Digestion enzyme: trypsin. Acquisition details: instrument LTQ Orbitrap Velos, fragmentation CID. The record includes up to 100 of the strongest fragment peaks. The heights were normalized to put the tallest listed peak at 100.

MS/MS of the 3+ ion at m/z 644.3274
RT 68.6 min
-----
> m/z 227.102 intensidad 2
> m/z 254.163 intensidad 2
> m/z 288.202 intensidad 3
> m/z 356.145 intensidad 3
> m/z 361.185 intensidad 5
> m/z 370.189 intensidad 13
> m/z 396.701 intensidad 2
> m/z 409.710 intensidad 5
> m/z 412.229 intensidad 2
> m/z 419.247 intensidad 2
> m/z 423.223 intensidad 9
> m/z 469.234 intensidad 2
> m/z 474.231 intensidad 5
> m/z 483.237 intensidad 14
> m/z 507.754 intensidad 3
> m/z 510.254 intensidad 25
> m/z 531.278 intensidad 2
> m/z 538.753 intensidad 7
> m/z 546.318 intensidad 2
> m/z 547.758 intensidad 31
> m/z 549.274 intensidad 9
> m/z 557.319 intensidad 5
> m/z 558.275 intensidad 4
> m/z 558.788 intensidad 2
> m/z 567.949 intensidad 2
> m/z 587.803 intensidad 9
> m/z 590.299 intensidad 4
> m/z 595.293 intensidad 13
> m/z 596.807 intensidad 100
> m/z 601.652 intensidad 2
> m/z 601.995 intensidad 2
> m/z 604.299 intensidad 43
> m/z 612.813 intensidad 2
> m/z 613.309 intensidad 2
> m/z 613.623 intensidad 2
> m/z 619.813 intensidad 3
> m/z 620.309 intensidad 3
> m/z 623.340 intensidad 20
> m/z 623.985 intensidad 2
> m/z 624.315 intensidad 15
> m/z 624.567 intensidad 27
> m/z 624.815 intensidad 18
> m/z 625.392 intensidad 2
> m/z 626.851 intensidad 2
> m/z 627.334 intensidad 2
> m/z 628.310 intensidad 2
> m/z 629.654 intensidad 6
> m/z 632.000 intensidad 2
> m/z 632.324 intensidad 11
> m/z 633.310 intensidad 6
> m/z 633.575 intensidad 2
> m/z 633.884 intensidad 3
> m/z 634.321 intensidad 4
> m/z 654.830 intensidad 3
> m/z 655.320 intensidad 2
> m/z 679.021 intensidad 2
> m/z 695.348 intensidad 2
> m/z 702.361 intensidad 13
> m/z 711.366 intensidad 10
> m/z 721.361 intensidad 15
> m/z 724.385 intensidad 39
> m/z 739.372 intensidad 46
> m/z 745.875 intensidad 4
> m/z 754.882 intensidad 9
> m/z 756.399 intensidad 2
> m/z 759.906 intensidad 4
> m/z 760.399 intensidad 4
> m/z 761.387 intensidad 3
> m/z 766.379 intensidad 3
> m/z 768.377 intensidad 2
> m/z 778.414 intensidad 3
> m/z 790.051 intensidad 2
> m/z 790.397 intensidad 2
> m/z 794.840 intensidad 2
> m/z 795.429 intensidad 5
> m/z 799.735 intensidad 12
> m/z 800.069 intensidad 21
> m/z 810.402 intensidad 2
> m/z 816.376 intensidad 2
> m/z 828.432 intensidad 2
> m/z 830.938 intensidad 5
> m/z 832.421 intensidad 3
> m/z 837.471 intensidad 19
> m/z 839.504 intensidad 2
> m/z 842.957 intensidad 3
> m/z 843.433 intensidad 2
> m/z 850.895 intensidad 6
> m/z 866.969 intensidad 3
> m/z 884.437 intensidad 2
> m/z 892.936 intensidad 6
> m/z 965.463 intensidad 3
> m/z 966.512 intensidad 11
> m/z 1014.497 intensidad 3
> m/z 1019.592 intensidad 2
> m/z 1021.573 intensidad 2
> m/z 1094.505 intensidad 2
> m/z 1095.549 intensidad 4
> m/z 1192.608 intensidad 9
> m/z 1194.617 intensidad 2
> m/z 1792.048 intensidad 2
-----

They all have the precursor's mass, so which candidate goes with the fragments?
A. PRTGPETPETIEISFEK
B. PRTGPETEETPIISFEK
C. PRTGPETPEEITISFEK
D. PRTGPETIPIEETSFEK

(C)
b and y ion matches: 19 for A, 14 for B, 22 for C and 12 for D.

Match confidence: near certain, 99%
Interpreted peaks:
y3: 423.223
y4: 510.254
y5: 623.340
y6: 724.385
y7: 837.471
y8: 966.512
y9: 1095.549
y10: 1192.608
y10^2: 596.807
b2: 254.163
b4: 412.229
b7: 739.372
b7^2: 370.189
b9: 965.463
b9^2: 483.237
b10: 1094.505
b10^2: 547.758
b11^2: 604.299
b12^2: 654.830
b13^2: 711.366
b14^2: 754.882
b16^2: 892.936
y10-18^2: 587.803
b6-18: 620.309
b7-18: 721.361
b7-18^2: 361.185
b8-18^2: 409.710
b9-18^2: 474.231
b10-18^2: 538.753
b11-18^2: 595.293
b13-18^2: 702.361
b14-18^2: 745.875
internal-PE: 227.102
internal-PEE: 356.145